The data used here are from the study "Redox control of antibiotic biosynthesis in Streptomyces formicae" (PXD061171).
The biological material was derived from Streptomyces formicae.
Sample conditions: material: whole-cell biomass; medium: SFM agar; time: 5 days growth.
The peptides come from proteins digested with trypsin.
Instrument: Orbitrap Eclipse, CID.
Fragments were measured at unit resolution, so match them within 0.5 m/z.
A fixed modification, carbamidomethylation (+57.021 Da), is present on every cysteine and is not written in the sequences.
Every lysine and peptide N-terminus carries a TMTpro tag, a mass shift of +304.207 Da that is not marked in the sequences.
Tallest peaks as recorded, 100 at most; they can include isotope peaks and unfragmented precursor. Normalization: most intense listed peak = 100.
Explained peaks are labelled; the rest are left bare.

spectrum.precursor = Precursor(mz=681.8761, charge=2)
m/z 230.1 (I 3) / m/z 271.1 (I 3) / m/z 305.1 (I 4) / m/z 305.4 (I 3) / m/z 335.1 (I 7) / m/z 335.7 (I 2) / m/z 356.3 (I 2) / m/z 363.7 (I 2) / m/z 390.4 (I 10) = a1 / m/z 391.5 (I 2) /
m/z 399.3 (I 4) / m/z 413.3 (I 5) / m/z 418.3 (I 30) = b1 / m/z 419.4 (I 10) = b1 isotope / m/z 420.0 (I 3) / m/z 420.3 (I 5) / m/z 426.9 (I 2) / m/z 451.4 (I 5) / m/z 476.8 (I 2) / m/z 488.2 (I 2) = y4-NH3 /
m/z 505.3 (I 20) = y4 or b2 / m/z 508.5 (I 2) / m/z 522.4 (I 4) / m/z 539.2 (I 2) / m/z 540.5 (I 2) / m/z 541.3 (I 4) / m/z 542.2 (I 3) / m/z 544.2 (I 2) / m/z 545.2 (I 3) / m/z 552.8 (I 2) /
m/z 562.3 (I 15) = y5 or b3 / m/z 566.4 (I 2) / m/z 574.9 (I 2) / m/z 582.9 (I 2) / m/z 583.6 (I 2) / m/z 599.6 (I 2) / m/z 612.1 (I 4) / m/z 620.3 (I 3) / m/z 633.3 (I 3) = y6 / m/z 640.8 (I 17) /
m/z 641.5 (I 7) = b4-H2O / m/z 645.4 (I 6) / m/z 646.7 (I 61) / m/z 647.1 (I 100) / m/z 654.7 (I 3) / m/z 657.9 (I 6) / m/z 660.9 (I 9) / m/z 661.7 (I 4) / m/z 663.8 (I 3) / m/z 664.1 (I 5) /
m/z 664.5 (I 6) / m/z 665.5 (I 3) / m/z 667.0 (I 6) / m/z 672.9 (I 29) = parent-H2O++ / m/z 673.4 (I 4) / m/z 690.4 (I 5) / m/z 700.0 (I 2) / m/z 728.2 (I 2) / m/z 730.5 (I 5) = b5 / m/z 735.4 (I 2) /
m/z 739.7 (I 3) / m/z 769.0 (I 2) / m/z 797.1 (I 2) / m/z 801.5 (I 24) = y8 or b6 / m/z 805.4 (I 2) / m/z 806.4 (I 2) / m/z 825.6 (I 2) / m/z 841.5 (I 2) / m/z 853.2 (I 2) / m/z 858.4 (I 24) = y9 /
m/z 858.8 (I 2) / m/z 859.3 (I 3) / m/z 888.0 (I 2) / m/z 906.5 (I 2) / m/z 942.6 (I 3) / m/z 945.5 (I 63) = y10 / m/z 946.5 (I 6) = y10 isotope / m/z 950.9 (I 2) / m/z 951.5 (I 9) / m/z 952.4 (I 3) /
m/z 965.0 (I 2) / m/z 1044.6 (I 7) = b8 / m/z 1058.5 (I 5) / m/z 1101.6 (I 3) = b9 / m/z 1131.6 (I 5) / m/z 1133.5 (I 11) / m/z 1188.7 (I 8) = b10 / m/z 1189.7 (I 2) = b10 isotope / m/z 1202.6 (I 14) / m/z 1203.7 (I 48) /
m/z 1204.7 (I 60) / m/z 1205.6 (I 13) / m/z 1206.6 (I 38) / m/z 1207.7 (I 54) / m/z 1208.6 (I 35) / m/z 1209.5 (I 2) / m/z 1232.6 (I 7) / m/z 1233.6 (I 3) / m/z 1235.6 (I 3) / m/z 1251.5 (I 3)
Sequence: LSGPAAGWGSR
Confidence in the match: confident
Runners-up: nothing close
Chemical formula: C54[13C]7H96N16[15N]2O17; Theoretical neutral mass: 1361.7376 Da; Precursor mass error: +0.0 ppm; Explained intensity: 28%; Cleavages seen: 6 of 10; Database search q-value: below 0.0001; Taxon: Streptomyces formicae; Neutral mass: 1361.738 Da